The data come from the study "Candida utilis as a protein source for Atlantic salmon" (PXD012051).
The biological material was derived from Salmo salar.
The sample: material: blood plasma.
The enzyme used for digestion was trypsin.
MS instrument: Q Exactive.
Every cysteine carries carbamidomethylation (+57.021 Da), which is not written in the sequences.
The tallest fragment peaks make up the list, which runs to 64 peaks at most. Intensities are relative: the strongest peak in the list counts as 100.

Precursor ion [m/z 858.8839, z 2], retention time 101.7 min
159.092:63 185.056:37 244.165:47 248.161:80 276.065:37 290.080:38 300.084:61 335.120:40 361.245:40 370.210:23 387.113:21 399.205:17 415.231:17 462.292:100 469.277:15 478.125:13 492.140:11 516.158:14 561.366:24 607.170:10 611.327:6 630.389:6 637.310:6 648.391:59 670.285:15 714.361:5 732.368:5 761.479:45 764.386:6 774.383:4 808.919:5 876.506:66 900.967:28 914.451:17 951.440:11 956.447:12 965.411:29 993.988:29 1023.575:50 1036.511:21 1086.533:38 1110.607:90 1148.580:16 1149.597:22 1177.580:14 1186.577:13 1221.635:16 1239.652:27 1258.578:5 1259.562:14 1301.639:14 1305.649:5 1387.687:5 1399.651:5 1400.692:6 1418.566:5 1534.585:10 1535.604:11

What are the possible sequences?
DSDCESFDLSVTLTK (firm)

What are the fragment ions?
248.161: y2; 361.245: y3; 462.292: y4; 561.366: y5; 648.391: y6; 761.479: y7; 876.506: y8; 1023.575: y9; 1110.607: y10; 1239.652: y11; 478.125: b4; 607.170: b5; 630.389: y6-H2O; 1221.635: y11-H2O; 611.327: y11-H2O(2+); 185.056: b2-H2O; 300.084: b3-H2O; 276.065: int DC; 290.080: int CE; 492.140: int SDCE

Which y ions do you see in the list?
y2, y3, y4, y5, y6, y7, y8, y9, y10 and y11.